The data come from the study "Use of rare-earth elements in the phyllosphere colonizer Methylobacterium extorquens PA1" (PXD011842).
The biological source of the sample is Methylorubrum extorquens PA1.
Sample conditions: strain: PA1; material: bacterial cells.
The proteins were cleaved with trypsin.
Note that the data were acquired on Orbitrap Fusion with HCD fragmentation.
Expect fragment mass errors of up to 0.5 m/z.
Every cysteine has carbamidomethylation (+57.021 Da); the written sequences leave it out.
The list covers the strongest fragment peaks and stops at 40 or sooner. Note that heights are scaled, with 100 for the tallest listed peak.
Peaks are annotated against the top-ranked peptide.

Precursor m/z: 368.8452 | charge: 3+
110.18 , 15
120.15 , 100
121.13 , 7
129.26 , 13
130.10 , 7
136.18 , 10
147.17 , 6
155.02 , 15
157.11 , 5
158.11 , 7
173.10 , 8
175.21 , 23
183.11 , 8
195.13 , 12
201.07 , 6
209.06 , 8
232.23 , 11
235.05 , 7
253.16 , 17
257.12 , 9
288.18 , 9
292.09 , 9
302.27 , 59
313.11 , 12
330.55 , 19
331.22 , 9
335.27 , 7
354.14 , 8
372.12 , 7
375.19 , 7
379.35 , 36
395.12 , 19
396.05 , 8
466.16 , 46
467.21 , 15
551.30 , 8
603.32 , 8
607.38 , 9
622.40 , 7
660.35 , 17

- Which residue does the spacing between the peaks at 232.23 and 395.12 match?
  The spacing of 162.89 matches tyrosine (Y), whose residue mass is 163.06.

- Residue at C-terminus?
  The residue is arginine (R).

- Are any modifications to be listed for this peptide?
  None to report.

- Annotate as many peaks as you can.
  y1 +R at 175.21, y2 +G at 232.23, y3 +Y at 395.12, y4 +A at 466.16, y5 +H at 603.32, y5++ at 302.27, y6 +G at 660.35, y6++ at 330.55, y7++ +P at 379.35, b2 +EA at 201.07, y1-H2O at 157.11, y1-NH3 at 158.11, b2-H2O at 183.11, a2 at 173.10, Imm-H at 110.18, Imm-F at 120.15, Imm-Y at 136.18, y4 M+1 at 467.21

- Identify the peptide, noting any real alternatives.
  EAFPGHAYGR
Confidence: 0.99